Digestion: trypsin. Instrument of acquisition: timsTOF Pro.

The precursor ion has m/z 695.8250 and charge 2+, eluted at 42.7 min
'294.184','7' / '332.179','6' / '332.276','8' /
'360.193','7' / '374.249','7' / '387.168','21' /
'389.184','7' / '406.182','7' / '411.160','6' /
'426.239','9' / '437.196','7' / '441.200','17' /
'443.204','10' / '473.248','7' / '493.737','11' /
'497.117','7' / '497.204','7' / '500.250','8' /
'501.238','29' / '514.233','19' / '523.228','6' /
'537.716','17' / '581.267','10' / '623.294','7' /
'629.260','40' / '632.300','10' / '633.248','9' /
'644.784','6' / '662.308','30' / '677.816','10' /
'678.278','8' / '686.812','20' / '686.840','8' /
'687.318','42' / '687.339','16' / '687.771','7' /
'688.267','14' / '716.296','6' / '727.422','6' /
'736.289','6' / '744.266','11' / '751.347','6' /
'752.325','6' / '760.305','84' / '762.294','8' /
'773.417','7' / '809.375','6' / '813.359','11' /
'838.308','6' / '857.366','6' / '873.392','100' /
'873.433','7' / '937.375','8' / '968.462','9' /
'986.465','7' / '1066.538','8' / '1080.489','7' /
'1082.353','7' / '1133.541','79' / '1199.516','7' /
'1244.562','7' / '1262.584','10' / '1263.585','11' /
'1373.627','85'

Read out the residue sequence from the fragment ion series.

Neutral precursor mass: 1389.635 Da, from m/z 695.8250 at charge 2+.

Stepping through the y ions from the C-terminus, beginning from water plus a proton (19.018):
y(n) 514.233: +495.215 = a stretch of undetermined residues
y(n) 629.260: +115.027 = D
y(n) 760.305: +131.045 = M
y(n) 873.392: +113.087 = L/I
y(n) 986.465: +113.073 = L/I
y(n) 1133.541: +147.076 = F
y(n) 1262.584: +129.043 = E
From the final y ion to the whole peptide (MH+): 128.06 = Q

These singly charged ions give only part of the sequence: QEFLLMD(495.215 Da). I and L are not distinguished.

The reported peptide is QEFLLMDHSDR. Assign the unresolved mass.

495.215 = HSDR (calculated 495.219)
Its calculated mass is 1389.635 Da, and the precursor gives 1389.635.

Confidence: very high
Peaks accounted for: 387.168 -> b3-18 | 437.196 -> y7^2 | 493.737 -> y8^2 | 497.204 -> y4-17 | 500.250 -> b4-18 | 501.238 -> b4-17 | 514.233 -> y4 | 629.260 -> y5 | 686.812 -> parent-18^2 | 687.318 -> parent-17^2 | 760.305 -> y6 | 873.392 -> y7 | 968.462 -> y8-18 | 986.465 -> y8 | 1133.541 -> y9 | 1199.516 -> b10-17 | 1244.562 -> y10-18 | 1262.584 -> y10 | 1263.585 -> y10 isotope